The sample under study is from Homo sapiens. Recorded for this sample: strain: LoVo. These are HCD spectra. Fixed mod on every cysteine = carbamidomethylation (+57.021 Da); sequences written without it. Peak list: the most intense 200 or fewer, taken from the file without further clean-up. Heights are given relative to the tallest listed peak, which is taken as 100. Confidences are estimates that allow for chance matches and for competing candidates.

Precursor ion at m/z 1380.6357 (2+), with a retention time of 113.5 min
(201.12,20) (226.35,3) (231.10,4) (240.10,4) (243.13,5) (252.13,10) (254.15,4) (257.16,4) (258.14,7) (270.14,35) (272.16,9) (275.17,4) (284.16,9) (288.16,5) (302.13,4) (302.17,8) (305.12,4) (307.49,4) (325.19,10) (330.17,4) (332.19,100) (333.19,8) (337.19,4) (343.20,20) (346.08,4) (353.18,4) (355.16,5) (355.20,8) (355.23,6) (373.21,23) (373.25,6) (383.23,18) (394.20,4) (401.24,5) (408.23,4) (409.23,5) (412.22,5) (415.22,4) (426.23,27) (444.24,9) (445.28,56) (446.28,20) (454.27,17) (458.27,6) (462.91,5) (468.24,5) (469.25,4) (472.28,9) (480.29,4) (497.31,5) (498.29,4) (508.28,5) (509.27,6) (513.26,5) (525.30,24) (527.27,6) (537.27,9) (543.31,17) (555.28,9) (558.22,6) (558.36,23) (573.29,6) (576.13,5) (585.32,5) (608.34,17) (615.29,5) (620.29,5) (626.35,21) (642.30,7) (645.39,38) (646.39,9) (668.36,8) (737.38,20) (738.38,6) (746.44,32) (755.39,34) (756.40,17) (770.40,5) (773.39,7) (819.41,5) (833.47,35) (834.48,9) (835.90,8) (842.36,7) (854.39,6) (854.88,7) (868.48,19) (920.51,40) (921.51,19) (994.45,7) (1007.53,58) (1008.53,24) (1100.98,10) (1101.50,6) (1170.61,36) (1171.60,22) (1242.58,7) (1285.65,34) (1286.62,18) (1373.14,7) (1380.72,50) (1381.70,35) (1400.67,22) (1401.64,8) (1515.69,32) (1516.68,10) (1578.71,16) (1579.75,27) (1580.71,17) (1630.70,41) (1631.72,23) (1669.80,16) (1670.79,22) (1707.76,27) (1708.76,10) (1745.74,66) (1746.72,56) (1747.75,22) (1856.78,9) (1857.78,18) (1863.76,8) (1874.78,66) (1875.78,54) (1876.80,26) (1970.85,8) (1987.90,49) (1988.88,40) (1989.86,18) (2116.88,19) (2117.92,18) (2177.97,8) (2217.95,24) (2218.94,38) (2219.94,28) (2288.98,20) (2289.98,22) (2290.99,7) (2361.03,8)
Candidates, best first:
1. VTSIAATELEDDDDDYSSSTSLLGQK, near certain, 99%
PTMs: none; Error: +2.2 ppm; Protein: Splicing factor 3B subunit 1 (SF3B1, O75533); Species: Homo sapiens; Neutral mass: 2759.257 Da; Order not shown by the fragments: V1-T2, Q25-K26
Peak assignments:
b2: 201.12
int(TE): 231.10
int(EL): 243.13
int(SIA-H2O): 254.15
y2-NH3: 258.14
b3-H2O: 270.14
int(SIA): 272.16
y2: 275.17
int(TSI-H2O): 284.16
b3: 288.16
int(TSI): 302.17
y3: 332.19
y3 isotope: 333.19
int(SIAA): 343.20
int(TSIA): 373.21
a4: 373.25
b4-H2O: 383.23
b4: 401.24
int(ATEL): 415.22
y4: 445.28
y4 isotope: 446.28
b5-H2O: 454.27
b5: 472.28
b6-H2O: 525.30
b6: 543.31
y5: 558.36
b7-H2O: 626.35
y6: 645.39
y6 isotope: 646.39
y7: 746.44
b8-H2O: 755.39
b8-H2O isotope: 756.40
b8: 773.39
y8: 833.47
y8 isotope: 834.48
b9-H2O: 868.48
y9: 920.51
y18++: 994.45
y10: 1007.53
y10 isotope: 1008.53
y20-NH3++: 1100.98
y11: 1170.61
y12: 1285.65
y13: 1400.67
y14: 1515.69
y15: 1630.70
y15 isotope: 1631.72
y16: 1745.74
y17-H2O: 1856.78
y17-NH3: 1857.78
y17: 1874.78
y17 isotope: 1875.78
y18-NH3: 1970.85
y18: 1987.90
y19: 2116.88
y20: 2217.95
y20 isotope: 2218.94
y20 2nd isotope: 2219.94
y21: 2288.98
y21 isotope: 2289.98
y21 2nd isotope: 2290.99